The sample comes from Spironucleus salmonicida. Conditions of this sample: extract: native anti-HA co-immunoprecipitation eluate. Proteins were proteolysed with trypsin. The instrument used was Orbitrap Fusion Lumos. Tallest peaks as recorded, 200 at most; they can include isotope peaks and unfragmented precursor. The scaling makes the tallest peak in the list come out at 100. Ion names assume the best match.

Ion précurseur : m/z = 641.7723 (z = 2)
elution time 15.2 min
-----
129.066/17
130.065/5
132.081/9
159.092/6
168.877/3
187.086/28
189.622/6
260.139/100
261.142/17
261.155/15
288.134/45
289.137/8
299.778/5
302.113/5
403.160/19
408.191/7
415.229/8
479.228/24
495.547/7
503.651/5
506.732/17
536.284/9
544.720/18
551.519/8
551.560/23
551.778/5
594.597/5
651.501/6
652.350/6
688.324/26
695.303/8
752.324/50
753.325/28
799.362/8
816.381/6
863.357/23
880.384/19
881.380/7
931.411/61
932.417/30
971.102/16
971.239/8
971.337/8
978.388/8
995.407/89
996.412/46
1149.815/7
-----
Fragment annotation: 159.092 (immonium W) | 260.139 (a2) | 261.142 (a2 13C) | 261.155 (y2) | 288.134 (b2) | 289.137 (b2 13C) | 302.113 (int(WD)) | 403.160 (b3) | 408.191 (y3) | 415.229 (y4-CH4SO) | 479.228 (y4) | 688.324 (y7-CH4SO) | 695.303 (y6) | 752.324 (y7) | 753.325 (y7 13C) | 816.381 (y8-CH4SO) | 863.357 (y8-NH3) | 880.384 (y8) | 881.380 (y8 13C) | 931.411 (y9-CH4SO) | 932.417 (y9-CH4SO 13C) | 978.388 (y9-NH3) | 995.407 (y9) | 996.412 (y9 13C)
Candidate: TWDQGTDAM(ox)NK
Probability: 99%
Close rivals: -
Explained intensity: 74%
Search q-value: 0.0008
Species: Spironucleus salmonicida
Residues whose order the peaks leave open: T1-W2, T6-D7, N10-K11